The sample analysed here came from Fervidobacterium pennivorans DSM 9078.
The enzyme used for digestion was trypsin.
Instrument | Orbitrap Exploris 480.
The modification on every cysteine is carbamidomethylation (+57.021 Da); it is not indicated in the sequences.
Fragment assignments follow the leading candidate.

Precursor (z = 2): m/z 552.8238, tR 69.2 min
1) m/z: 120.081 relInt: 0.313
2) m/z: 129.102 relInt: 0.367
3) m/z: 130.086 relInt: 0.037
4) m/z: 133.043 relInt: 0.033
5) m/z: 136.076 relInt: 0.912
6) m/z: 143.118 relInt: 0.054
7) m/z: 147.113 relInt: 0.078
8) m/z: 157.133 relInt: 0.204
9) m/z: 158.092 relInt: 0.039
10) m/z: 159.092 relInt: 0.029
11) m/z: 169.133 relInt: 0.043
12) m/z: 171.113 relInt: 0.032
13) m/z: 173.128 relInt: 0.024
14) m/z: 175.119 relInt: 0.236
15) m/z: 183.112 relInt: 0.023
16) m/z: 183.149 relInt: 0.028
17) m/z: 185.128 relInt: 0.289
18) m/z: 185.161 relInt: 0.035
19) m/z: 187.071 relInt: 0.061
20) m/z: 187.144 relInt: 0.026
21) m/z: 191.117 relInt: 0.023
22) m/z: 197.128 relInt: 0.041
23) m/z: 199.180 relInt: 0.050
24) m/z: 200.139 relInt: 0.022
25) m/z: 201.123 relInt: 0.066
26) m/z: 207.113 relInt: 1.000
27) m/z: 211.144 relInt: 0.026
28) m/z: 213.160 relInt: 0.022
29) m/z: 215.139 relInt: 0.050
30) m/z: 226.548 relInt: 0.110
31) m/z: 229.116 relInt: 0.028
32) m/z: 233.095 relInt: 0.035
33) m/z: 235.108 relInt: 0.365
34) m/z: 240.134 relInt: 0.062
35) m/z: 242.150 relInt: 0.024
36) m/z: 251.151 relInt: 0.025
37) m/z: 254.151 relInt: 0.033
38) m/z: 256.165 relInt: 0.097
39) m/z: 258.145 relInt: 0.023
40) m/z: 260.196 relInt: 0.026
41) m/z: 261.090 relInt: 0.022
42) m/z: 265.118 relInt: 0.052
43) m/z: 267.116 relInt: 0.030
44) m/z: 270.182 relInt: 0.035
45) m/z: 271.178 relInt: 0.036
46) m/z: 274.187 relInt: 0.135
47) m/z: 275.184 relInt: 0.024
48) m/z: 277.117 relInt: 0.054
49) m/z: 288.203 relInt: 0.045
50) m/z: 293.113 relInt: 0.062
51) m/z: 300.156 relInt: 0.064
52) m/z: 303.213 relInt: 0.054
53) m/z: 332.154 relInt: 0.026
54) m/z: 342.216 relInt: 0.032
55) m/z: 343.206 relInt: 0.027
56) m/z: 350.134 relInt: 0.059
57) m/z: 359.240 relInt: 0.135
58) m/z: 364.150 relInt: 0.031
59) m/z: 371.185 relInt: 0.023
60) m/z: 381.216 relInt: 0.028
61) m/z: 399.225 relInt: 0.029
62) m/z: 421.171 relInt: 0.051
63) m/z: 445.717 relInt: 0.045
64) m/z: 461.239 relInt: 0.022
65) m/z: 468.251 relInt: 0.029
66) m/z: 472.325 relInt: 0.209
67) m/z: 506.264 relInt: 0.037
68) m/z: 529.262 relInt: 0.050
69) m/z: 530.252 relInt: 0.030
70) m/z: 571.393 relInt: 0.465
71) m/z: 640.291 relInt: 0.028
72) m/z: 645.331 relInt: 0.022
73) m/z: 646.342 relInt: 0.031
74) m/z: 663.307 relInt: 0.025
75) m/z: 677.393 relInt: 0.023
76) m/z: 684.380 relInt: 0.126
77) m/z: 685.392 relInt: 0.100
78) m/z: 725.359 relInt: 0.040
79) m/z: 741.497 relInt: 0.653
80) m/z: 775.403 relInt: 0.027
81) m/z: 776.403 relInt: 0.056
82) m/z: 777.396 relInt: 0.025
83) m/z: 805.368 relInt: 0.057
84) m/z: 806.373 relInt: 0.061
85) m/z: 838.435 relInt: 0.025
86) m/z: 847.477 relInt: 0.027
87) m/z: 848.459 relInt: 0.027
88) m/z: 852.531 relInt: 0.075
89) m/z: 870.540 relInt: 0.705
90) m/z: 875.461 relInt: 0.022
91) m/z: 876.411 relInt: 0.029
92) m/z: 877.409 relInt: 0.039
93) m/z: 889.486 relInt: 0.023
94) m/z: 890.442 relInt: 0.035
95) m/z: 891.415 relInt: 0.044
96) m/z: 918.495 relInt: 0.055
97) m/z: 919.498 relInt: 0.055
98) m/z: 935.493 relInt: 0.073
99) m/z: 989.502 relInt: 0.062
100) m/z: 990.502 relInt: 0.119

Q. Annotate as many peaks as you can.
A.
175.119 → y1 +R
288.203 → y2 +I
359.240 → y3 +A
472.325 → y4 +I
571.393 → y5 +V
741.497 → y7 +GI
870.540 → y8 +E
235.108 → b2 +AY
364.150 → b3 +E
421.171 → b4 +G
158.092 → y1-NH3
271.178 → y2-NH3
342.216 → y3-NH3
852.531 → y8-H2O
207.113 → a2
143.118 → int GI-CO
157.133 → int IA-CO
171.113 → int GI
185.128 → int IA
187.071 → int EG
213.160 → int IV
265.118 → int YE-CO
270.182 → int GIV
293.113 → int YE
300.156 → int EGI
350.134 → int YEG
399.225 → int EGIV
136.076 → immonium Y

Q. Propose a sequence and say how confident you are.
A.
  AYEGIVIAIR | 99%